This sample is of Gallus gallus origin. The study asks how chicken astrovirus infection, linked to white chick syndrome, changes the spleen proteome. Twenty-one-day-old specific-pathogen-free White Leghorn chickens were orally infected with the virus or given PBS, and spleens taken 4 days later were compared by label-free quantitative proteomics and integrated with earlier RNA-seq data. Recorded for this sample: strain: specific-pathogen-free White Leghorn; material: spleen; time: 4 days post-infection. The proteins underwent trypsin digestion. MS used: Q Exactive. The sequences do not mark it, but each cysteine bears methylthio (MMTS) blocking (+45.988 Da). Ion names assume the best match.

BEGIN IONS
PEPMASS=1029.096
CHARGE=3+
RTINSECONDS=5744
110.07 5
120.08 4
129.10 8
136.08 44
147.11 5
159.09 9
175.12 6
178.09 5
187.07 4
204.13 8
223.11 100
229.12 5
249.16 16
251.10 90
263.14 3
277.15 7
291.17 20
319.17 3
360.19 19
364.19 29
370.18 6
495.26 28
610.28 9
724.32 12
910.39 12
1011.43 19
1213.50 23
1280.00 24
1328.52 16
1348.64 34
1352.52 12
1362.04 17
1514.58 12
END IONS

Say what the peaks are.
110.07 -> immonium H | 120.08 -> immonium F | 129.10 -> y1-H2O | 136.08 -> immonium Y | 147.11 -> y1 | 159.09 -> immonium W | 187.07 -> int. GE | 204.13 -> y2 | 223.11 -> a2 | 249.16 -> int. YI-CO | 251.10 -> b2 | 277.15 -> int. YI | 291.17 -> y3 | 364.19 -> b3 | 495.26 -> y5 | 610.28 -> y6 | 724.32 -> y7 | 910.39 -> y9 | 1011.43 -> y10 | 1213.50 -> y12 | 1280.00 -> y24 2+ | 1328.52 -> y13 | 1352.52 -> y25-H2O 2+ | 1514.58 -> y14

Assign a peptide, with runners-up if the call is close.
SYIYSGSNDGHINYWDSDTGENDGFSGK
Reliability: 99%

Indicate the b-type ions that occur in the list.
b2 and b3.

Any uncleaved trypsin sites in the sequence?
Count: 0.